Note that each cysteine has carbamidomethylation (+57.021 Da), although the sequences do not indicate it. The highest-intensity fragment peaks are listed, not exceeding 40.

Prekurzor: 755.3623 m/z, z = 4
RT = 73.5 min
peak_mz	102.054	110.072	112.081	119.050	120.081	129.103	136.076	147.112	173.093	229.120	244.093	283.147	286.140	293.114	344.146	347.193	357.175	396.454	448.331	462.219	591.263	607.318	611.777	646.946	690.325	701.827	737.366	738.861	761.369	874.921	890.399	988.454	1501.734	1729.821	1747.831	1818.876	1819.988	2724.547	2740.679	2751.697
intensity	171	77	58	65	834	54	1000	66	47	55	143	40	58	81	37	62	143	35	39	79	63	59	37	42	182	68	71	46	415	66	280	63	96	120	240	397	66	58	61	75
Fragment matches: 102.054 is a1, 110.072 is immonium H, 120.081 is immonium F, 129.103 is y1-H2O, 136.076 is immonium Y, 147.112 is y1, 229.120 is int VE, 244.093 is b2, 293.114 is int YE, 344.146 is int VED, 347.193 is y3, 357.175 is b3, 462.219 is y4, 591.263 is y5, 607.318 is b5, 611.777 is b10^2, 690.325 is y6, 701.827 is b12-H2O^2, 761.369 is y7, 890.399 is y8, 988.454 is b8, 1501.734 is b13-H2O, 1729.821 is b15-H2O, 1747.831 is b15, 1818.876 is b16
Assignment: ENILHSMYPHPTVVEAFYEAVEDAEK
Confidence: 99%
Also possible: none
Modifications: none; Chemical formula: C136H200N32O44S; Calculated mass: 3017.4117 Da; Explained intensity: 85%; Cleavages seen: 14 of 25; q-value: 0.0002; Protein match: Dihydrolipoyl dehydrogenase (lpdA, S5ZZX2); Residues: 419-444; Measured neutral mass: 3017.420 Da

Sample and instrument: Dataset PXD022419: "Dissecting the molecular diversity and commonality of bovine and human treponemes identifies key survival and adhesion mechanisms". Conditions of this sample: organism: Treponema pedis; material: cell pellet. Cleaved with trypsin. Mass spectrometer used: Q Exactive.